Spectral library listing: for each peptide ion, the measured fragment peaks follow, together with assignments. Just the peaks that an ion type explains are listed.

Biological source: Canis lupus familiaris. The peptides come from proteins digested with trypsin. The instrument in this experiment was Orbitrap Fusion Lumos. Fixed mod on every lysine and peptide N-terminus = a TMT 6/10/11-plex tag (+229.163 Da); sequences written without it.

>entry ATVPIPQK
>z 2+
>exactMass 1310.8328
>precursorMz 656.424
Mass;abundance [%];ion
183.149;3;PI-CO internal
211.145;2;PI internal
226.119;2;PQ internal
230.170;39;whole tag
273.213;7;a1
301.207;15;b1
374.261;6;a2
376.276;24;y1
384.244;4;b2-H2O
402.256;41;b2
473.330;20;a3
483.314;8;b3-H2O
501.324;42;b3
504.335;5;y2
583.377;2;y3-H2O
598.378;5;b4
601.388;100;y3
647.419;3;precursor-H2O++
683.466;9;a5
711.462;20;b5
714.472;4;y4
811.525;40;y5
910.594;4;y6
936.567;2;b7
1011.648;3;y7
P(correct): 0.99

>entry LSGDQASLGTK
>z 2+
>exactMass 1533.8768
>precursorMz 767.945
Mass;abundance [%];ion
230.170;100;whole tag
315.259;15;a1
343.254;34;b1
376.275;29;y1
430.285;8;b2
477.324;13;y2
534.345;32;y3
602.336;65;b4
647.429;20;y4
730.394;27;b5
734.464;24;y5
758.941;21;precursor-H2O++
773.437;9;a6
801.432;23;b6
805.509;10;y6
860.468;8;a7
870.456;7;b7-H2O
888.465;23;b7
933.560;20;y7
973.553;7;a8
1001.549;13;b8
1058.562;6;b9
1105.610;14;y9
1192.642;27;y10
P(correct): 0.99